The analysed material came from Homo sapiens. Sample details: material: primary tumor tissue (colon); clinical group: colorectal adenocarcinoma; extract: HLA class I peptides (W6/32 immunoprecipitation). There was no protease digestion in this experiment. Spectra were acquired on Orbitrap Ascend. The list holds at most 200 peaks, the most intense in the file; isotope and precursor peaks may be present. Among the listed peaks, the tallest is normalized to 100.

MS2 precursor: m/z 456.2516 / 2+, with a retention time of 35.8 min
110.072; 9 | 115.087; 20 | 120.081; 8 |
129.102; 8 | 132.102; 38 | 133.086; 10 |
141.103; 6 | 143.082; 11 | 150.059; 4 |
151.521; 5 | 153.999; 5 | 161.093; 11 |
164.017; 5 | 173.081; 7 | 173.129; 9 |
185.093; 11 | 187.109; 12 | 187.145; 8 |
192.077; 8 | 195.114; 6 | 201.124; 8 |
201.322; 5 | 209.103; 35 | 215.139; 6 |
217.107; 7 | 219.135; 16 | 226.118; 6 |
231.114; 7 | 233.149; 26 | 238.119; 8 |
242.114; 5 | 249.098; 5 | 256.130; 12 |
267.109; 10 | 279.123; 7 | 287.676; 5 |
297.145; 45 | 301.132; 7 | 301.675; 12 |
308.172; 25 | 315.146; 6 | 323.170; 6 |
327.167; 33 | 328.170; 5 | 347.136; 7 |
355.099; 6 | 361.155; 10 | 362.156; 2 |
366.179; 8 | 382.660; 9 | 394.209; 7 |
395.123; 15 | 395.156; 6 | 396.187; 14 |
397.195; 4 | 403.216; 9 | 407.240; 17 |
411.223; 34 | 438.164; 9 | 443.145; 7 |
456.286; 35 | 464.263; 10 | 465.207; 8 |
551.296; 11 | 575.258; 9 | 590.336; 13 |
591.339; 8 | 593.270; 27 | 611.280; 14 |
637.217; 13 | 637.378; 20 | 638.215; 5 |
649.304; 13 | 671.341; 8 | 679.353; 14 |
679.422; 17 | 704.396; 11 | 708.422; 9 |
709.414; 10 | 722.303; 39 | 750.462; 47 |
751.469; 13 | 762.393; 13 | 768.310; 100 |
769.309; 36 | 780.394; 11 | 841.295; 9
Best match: AHVVGSQTL
Match probability: 0.99
Mass error: +1.6 ppm
Explained intensity: 18%
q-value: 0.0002
Source protein: Protein Shroom3 (SHROOM3, Q8TF72)
Position in protein: 1589-1597
Organism: Homo sapiens
Order not shown by the fragments: A1-H2
Peak annotations:
132.102 y1
233.149 y2
209.103 b2
308.172 b3
407.240 b4
464.263 b5
551.296 b6
679.353 b7
780.394 b8
215.139 y2-H2O
762.393 b8-H2O
110.072 imm. H